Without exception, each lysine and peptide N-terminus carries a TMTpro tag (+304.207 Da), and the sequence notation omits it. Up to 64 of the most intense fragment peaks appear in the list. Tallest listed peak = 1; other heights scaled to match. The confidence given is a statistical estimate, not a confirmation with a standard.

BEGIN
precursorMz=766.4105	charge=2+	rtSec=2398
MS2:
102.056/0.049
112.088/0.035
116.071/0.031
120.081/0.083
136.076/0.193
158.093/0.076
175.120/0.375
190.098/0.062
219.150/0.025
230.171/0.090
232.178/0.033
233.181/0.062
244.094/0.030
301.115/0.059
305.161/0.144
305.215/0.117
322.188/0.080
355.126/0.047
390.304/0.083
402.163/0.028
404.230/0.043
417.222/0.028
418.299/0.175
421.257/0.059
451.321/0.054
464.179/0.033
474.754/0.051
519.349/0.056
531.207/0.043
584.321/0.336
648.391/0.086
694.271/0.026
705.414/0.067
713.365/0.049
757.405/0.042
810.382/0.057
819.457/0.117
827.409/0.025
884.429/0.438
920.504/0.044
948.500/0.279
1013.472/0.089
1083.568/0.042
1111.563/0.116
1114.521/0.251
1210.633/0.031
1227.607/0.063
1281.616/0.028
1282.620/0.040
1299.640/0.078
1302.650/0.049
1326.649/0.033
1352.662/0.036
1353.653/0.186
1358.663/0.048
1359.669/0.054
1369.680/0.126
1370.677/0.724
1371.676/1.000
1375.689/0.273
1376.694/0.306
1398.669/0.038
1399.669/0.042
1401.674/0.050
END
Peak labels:
y1 +R: 175.120
y2 +F: 322.188
y3 +V: 421.257
y4 +Y: 584.321
y5 +E: 713.365
y6 +N: 827.409
y7 +G: 884.429
y8 +E: 1013.472
y9 +T: 1114.521
b1 +L: 418.299
b2 +T: 519.349
b3 +E: 648.391
b4 +G: 705.414
b5 +N: 819.457
b6 +E: 948.500
b7 +Y: 1111.563
b8 +V: 1210.633
y1-NH3: 158.093
y2-NH3: 305.161
y3-NH3: 404.230
y6-NH3: 810.382
a1: 390.304
a6: 920.504
a7: 1083.568
p-H2O++: 757.405
int NE: 244.094
int EGN: 301.115
int TEGN: 402.163
int GNEY: 464.179
imm E: 102.056
imm R-NH3: 112.088
imm F: 120.081
imm Y: 136.076
tag ion: 305.215
Top candidate: LTEGNEYVFR, confident, 99%
Mods: only the fixed ones | Calculated mass: 1530.8003 Da | Explained intensity: 50% | Neutral mass: 1530.806 Da | Residues whose order the peaks leave open: none

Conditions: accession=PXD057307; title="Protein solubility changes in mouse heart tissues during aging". This sample is of Mus musculus origin. Recorded for this sample: material: heart tissue; fraction: 31. The protease here was trypsin. Setup: Q Exactive HF, HCD.